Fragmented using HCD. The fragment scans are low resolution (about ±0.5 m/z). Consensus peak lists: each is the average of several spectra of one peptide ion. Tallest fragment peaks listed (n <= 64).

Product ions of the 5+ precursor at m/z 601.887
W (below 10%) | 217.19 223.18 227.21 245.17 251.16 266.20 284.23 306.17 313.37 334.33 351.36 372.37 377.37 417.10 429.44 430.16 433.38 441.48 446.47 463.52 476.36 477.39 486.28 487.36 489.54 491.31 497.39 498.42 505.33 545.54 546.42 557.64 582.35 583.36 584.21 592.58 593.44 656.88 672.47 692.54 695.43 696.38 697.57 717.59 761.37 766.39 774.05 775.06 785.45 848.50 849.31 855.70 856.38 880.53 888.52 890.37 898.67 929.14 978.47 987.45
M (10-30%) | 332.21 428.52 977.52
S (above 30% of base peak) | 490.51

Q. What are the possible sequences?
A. HITTEIANATPFYYAEDDHQQYLHK
Reliability: secure, 99%

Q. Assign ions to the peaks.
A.
251.16  b2
266.20  y2-H2O
284.23  y2
334.33  b3-H2O
582.35  b5
583.36  b5 isotope
695.43  b6
696.38  b6 isotope
766.39  b7
774.05  y12²⁺
929.14  y14²⁺
977.52  y15²⁺